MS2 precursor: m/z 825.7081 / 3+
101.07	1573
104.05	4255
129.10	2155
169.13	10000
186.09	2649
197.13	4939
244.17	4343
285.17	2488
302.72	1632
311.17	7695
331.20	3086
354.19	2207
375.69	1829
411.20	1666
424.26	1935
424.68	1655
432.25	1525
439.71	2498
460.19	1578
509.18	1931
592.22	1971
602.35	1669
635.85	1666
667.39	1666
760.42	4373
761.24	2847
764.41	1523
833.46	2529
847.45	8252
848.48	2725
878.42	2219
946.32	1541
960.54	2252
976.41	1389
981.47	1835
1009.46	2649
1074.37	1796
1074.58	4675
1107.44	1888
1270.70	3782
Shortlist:
* RQS(+79.97)S(+79.97)AAGQAGMPVNLSGTGLTSPK (prob. 99%)
Modifications: phosphorylation on S3 and phosphorylation on S4 | Elemental formula: C95H165N31O40P2S | Monoisotopic mass: 2474.1026 Da | Matched intensity: 80% | Organism: Neurospora crassa | Stretches of unproven order: R1-Q2, S3-A6, G7-Q8, P12-V13, G17-T18, G19-L20, P23-K24
Fragment assignments:
101.07	1573 "imm Q"
104.05	4255 "imm M"
129.10	2155 "y1-H2O"
169.13	10000 "int PV-CO"
186.09	2649 "int GQ"
197.13	4939 "int PV"
244.17	4343 "y2"
285.17	2488 "b2"
302.72	1632 "unassigned"
311.17	7695 "int PVN"
331.20	3086 "y3"
354.19	2207 "b3-H3PO4"
375.69	1829 "unassigned"
411.20	1666 "unassigned"
424.26	1935 "int PVNL"
424.68	1655 "b8-H3PO4++"
432.25	1525 "y4"
439.71	2498 "unassigned"
460.19	1578 "b9-H3PO4++"
509.18	1931 "b9++"
592.22	1971 "b5-H3PO4"
602.35	1669 "y6"
635.85	1666 "y13++"
667.39	1666 "unassigned"
760.42	4373 "y8"
761.24	2847 "b6"
764.41	1523 "unassigned"
833.46	2529 "unassigned"
847.45	8252 "y9"
848.48	2725 "unassigned"
878.42	2219 "unassigned"
946.32	1541 "b8"
960.54	2252 "y10"
976.41	1389 "b10-H3PO4"
981.47	1835 "unassigned"
1009.46	2649 "unassigned"
1074.37	1796 "b10"
1074.58	4675 "y11"
1107.44	1888 "b11-H3PO4"
1270.70	3782 "y13"

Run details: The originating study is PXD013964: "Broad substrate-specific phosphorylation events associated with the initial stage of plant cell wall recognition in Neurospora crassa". The biological material was derived from Neurospora crassa. Sample conditions: strain: FGSC 2489; genotype: wild type; medium: Vogel's salts, pre-grown on 2% sucrose; treatment: D-galacturonic acid + L-rhamnose; dose: 1 mM each; time: 2 minute; extract: IMAC phosphopeptide enrichment. The protease here was trypsin. Acquisition instrument: Q Exactive.